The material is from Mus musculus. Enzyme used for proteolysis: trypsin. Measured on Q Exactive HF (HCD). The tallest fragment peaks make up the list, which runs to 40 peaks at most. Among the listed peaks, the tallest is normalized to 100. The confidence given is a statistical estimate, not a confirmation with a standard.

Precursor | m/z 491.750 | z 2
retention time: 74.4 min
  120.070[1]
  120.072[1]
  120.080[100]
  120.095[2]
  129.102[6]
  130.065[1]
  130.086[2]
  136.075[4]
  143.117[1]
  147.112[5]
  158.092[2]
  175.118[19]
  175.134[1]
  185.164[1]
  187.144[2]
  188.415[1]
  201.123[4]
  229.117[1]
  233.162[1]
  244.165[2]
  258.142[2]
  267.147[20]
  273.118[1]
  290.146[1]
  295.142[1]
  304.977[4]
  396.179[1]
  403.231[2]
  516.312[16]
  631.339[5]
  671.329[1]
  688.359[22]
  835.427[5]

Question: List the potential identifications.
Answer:
#1 FFGN[+0.9840]ILDR (confidence 0.99)

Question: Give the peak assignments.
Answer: imm. F = 120.080; y1-NH3+ = 158.092; y1+ = 175.118; int N[+0.9840]I-CO = 201.123; int N[+0.9840]I = 229.117; a2+ = 267.147; y2-NH3+ = 273.118; y2+ = 290.146; b2+ = 295.142; y3+ = 403.231; y4+ = 516.312; y5+ = 631.339; y6-NH3+ = 671.329; y6+ = 688.359; y7+ = 835.427

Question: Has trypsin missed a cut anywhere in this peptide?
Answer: Zero.